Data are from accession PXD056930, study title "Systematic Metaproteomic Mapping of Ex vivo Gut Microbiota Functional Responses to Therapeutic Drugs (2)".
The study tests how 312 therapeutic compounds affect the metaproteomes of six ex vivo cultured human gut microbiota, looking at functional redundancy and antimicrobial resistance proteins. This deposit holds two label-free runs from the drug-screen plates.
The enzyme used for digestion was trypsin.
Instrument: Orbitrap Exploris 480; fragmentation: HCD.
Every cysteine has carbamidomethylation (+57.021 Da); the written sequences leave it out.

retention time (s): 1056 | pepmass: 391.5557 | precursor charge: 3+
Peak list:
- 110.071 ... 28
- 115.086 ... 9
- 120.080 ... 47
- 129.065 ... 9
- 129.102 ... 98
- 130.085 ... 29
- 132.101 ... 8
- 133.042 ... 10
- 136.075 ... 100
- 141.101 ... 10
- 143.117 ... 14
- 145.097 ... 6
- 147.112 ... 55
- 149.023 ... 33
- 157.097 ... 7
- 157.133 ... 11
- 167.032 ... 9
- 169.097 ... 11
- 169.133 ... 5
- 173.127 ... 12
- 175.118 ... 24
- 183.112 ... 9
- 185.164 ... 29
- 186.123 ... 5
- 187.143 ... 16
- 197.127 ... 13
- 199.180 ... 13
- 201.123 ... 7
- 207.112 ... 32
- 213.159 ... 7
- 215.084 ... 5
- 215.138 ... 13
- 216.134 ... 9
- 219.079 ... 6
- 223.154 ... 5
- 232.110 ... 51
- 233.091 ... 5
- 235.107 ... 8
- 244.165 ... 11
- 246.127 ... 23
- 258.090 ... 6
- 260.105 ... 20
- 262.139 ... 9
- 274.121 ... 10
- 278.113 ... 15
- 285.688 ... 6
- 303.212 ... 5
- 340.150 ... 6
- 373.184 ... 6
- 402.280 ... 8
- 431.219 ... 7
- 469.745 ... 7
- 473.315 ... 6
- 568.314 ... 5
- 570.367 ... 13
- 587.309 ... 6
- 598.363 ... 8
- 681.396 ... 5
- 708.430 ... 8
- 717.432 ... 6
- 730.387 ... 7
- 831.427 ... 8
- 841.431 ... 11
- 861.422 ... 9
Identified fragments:
- y1+ +K, 147.112
- y2+ +D, 262.139
- y8+, 861.422
- y8++, 431.219
- b2+ +VI, 213.159
- y1-H2O+, 129.102
- y1-NH3+, 130.085
- a2+, 185.164
Top candidate: VIVGADKIDDK
Conf.: 0.90
Modified residues: none; Calculated monoisotopic mass: 1171.6449 Da; Explained intensity: 24%; Bonds covered: 4 of 10; Neutral mass: 1171.645 Da; Stretches of unproven order: V1-I2, G4-D9